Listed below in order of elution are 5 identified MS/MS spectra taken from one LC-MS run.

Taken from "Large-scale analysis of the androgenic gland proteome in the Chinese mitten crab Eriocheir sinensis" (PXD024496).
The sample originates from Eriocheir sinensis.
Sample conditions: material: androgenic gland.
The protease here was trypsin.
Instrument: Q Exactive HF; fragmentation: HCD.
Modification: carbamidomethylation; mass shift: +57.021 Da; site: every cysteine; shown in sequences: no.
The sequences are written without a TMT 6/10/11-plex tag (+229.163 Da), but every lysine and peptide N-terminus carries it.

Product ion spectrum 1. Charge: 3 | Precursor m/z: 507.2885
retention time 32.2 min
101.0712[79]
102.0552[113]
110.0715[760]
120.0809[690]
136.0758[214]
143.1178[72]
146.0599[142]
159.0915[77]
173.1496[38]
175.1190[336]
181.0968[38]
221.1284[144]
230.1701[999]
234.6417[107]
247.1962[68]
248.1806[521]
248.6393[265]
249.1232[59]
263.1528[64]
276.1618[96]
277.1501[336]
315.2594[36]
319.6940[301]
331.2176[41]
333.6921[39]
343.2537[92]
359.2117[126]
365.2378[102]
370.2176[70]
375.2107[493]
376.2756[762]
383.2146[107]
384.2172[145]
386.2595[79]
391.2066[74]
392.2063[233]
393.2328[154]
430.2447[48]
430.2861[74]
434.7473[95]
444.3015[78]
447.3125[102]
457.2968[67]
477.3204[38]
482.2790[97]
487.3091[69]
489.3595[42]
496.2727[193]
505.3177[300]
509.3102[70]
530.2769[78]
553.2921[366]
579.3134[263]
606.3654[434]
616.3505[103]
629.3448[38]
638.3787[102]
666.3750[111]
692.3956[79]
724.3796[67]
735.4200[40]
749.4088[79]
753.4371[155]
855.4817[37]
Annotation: tag ion 230.1701 | y(1) 376.2756 | imm H 110.0715 | imm F 120.0809 | b(5)-H2O++ 375.2107 | y(3) 606.3654 | b(3) 553.2921 | b(3)++ 277.1501 | y(2) 505.3177 | b(2)++ 248.6393 | b(2) 496.2727 | y(4) 753.4371 | b(5)++ 384.2172 | int. TF-CO 221.1284 | b(1) 359.2117 | imm E 102.0552 | b(4) 666.3750 | a(4) 638.3787 | b(5)-H2O 749.4088 | y(2)-H2O 487.3091 | int. TF 249.1232 | a(1) 331.2176 | y(4)-H2O 735.4200 | b(4)++ 333.6921
ID: EHGLTFTEK
Confidence: secure, 99%
Other possibilities: nothing close
Calculated mass: 1518.8448 Da
Bonds covered: 8 of 8
Source protein: Voltage-dependent anion-selective channel (D9IG67)
Location: 65-73

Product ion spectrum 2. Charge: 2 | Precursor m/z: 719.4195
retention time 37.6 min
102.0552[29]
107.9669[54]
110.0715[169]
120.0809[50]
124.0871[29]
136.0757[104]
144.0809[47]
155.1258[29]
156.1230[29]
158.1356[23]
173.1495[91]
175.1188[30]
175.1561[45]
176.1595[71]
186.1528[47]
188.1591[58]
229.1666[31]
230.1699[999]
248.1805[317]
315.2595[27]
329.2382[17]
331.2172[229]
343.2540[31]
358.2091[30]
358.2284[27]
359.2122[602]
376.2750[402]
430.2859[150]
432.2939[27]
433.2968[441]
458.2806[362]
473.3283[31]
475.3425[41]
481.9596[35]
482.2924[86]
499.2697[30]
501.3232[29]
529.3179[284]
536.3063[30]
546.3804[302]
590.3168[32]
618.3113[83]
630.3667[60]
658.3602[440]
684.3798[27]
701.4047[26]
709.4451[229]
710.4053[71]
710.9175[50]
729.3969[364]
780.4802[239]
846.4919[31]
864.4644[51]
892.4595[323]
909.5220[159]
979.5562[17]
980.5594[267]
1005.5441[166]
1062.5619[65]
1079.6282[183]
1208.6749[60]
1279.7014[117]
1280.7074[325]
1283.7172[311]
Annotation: tag ion 230.1699 | b(1) 359.2122 | y(2) 433.2968 | b(4) 658.3602 | y(1) 376.2750 | b(5) 729.3969 | b(2) 458.2806 | b(6) 892.4595 | y(3) 546.3804 | b(3) 529.3179 | y(7) 980.5594 | y(5) 780.4802 | a(1) 331.2172 | y(4) 709.4451 | y(8) 1079.6282 | b(7) 1005.5441 | y(6) 909.5220 | a(2) 430.2859 | imm Y 136.0757 | b(8) 1062.5619 | a(4) 630.3667 | a(6) 864.4644 | a(3) 501.3232 | imm E 102.0552 | a(5) 701.4047
ID: EVAEAYLGK
Confidence: secure, 99%
Other possibilities: nothing close
Calculated mass: 1436.8281 Da
Bonds covered: 8 of 8

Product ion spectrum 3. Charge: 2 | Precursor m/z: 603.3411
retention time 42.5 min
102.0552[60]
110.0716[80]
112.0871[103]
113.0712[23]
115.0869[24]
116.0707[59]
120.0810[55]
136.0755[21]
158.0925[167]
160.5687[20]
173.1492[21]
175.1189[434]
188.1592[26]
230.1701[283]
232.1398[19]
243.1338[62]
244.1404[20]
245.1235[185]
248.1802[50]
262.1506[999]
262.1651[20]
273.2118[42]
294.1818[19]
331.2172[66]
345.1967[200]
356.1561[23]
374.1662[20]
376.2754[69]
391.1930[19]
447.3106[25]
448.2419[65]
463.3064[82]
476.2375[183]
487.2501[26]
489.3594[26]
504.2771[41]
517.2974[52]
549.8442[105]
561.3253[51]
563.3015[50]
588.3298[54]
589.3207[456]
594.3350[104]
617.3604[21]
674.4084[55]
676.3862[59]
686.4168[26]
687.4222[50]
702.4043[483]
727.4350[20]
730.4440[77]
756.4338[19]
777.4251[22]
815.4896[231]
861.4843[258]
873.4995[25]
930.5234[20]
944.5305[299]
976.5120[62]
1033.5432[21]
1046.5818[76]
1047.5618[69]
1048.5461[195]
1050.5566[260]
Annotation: y(2) 262.1506 | b(4) 702.4043 | b(3) 589.3207 | y(1) 175.1189 | b(6) 944.5305 | tag ion 230.1701 | y(7) 861.4843 | b(5) 815.4896 | b(1) 345.1967 | y(2)-NH3 245.1235 | b(2) 476.2375 | y(1)-NH3 158.0925 | p-H2O++ 594.3350 | imm R-NH3 112.0871 | y(6) 730.4440 | a(2) 448.2419 | int. LE 243.1338 | imm E 102.0552 | a(4) 674.4084 | a(3) 561.3253 | y(4) 504.2771 | y(4)-NH3 487.2501 | y(5) 617.3604 | y(2)-H2O 244.1404 | y(3)-NH3 374.1662 | y(3) 391.1930
ID: DMLILESR
Confidence: secure, 99%
Other possibilities: nothing close
Calculated mass: 1204.6688 Da
Bonds covered: 7 of 7
Source protein: Hemocyanin subunit 6 (K4EJG5)
Location: 323-330

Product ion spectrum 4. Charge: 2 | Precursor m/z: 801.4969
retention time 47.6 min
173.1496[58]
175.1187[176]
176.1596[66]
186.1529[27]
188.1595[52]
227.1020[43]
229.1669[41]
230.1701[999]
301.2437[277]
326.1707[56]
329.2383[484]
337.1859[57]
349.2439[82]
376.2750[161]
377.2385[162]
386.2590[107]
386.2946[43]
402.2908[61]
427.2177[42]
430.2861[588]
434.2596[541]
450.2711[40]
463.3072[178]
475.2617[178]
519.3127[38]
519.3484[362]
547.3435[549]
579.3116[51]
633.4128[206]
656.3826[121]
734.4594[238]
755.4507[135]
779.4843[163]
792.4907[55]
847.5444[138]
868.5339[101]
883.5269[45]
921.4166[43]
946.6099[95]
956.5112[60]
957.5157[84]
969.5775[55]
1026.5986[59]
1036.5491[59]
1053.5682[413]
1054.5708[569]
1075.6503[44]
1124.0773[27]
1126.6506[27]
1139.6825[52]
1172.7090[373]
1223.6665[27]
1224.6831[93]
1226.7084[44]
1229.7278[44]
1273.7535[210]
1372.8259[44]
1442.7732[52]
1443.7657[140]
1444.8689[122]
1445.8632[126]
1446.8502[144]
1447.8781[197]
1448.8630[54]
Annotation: tag ion 230.1701 | b(2) 430.2861 | b(1) 329.2383 | y(9) 1172.7090 | a(1) 301.2437 | y(5) 734.4594 | y(10) 1273.7535 | y(4) 633.4128 | y(2) 463.3072 | y(1) 376.2750 | y(6) 847.5444 | b(5) 755.4507 | b(4) 656.3826 | b(6) 868.5339 | y(7) 946.6099 | a(2) 402.2908 | b(8) 1026.5986 | int. PEV 326.1707 | b(7) 969.5775 | p-H2O++ 792.4907 | b(9) 1139.6825 | y(8) 1075.6503 | b(10) 1226.7084 | int. TPEV 427.2177
ID: VTPEVLTGLSK
Confidence: secure, 99%
Other possibilities: nothing close
Calculated mass: 1600.9806 Da
Bonds covered: 10 of 10
Source protein: L-dopachrome isomerase (MIF, E7CW70)
Location: 15-25

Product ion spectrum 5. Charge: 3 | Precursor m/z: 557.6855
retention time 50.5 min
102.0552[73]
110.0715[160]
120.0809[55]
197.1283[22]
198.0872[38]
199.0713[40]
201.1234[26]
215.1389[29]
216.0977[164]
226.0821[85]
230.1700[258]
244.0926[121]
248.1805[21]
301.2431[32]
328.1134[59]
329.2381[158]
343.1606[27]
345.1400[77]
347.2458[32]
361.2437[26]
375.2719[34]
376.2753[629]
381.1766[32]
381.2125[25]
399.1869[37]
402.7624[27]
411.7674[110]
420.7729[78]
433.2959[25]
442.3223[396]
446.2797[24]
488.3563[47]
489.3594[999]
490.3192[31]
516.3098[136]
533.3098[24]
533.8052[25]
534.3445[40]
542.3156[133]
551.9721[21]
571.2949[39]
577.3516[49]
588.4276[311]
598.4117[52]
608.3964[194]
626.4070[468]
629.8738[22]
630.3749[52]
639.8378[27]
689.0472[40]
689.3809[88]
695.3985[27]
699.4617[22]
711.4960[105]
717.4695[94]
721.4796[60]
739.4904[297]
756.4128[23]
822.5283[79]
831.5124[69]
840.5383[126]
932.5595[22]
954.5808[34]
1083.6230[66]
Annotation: y(2) 489.3594 | y(1) 376.2753 | b(4) 626.4070 | b(2) 442.3223 | y(3) 588.4276 | b(5) 739.4904 | tag ion 230.1700 | b(4)-H2O 608.3964 | int. TN 216.0977 | b(1) 329.2381 | b(6) 840.5383 | int. NE 244.0926 | a(5) 711.4960 | y(4) 717.4695 | int. NE-H2O 226.0821 | b(6)-H2O 822.5283 | int. TNE 345.1400 | imm E 102.0552 | y(5) 831.5124 | b(8) 1083.6230 | b(5)-H2O 721.4796 | a(4) 598.4117 | int. TN-H2O 198.0872 | b(7) 954.5808 | a(1) 301.2431 | int. IT 215.1389 | int. NEV 343.1606 | int. SI 201.1234 | int. IT-H2O 197.1283 | y(4)-H2O 699.4617 | y(6) 932.5595
ID: VLPSITNEVLK
Confidence: secure, 99%
Other possibilities: nothing close
Calculated mass: 1670.0384 Da
Bonds covered: 9 of 10
Source protein: Prohibitin (I1E3K0)
Location: 121-131